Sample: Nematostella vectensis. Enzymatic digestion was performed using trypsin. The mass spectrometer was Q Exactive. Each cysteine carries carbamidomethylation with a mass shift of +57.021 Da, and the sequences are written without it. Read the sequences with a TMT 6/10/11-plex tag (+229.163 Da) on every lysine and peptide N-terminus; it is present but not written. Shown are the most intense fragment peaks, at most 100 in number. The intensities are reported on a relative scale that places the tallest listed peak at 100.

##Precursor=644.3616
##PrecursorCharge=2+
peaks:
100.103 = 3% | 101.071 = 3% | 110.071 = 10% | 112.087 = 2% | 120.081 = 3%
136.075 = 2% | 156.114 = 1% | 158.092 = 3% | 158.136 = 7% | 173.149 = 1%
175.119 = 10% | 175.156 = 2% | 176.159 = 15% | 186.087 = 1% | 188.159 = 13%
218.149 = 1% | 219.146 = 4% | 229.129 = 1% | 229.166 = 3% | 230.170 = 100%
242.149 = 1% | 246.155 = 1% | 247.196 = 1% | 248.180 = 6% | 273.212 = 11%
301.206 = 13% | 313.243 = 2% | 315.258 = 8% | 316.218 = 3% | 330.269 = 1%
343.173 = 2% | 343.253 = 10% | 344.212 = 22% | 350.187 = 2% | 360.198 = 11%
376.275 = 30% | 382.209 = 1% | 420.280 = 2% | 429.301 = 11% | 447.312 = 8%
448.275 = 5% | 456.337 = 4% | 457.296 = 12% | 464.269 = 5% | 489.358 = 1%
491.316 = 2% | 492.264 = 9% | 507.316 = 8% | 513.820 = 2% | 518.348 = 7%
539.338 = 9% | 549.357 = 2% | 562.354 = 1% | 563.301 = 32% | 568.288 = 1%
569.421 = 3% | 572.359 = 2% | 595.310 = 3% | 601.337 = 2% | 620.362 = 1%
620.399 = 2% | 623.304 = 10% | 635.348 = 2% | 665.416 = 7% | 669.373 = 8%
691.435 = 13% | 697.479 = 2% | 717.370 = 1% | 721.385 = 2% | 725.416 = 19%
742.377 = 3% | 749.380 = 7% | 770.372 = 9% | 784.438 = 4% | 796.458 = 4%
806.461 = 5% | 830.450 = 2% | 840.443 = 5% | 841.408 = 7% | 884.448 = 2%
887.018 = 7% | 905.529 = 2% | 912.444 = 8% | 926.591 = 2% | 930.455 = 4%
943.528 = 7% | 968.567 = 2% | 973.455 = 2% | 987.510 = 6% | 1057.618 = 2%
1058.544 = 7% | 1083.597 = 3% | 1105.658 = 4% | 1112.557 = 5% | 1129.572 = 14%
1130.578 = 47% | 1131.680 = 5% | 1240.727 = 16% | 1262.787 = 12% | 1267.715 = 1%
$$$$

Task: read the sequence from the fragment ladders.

For precursor m/z 644.3616 and charge 2+: neutral mass 1286.709 Da.

y series, read from the C-terminus, beginning at water plus a proton (19.018):
y1 376.275: +357.257 = K(+229.16)
y2 447.312: +71.037 = A
y3 518.348: +71.036 = A
y4 665.416: +147.068 = F
y5 796.458: +131.042 = M
y6 943.528: +147.070 = F
Between the last y ion and the whole peptide (MH+): 344.19 = D with the terminal +229.16

For the b series, read from the N-terminus and start from a proton (1.007):
b2 492.264: +491.257 = a gap that fits D + F, or M + M, after taking off the terminal +229.16 (order open)
b3 623.304: +131.040 = M
b4 770.372: +147.068 = F
b5 841.408: +71.036 = A
b6 912.444: +71.036 = A
Remaining mass between the last b ion and MH+ - H2O: 357.26 = K(+229.16)

Sequence matched: DFMFAAK (theoretical mass 1286.710 Da).

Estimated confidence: 99%
Assigned peaks: [(120.081, "Imm-F"), (230.170, "whole tag"), (376.275, "y1"), (429.301, "y2-H2O"), (447.312, "y2"), (464.269, "a2"), (492.264, "b2"), (518.348, "y3"), (595.310, "a3"), (623.304, "b3"), (665.416, "y4"), (742.377, "a4"), (770.372, "b4"), (796.458, "y5"), (841.408, "b5"), (884.448, "a6"), (912.444, "b6"), (943.528, "y6")]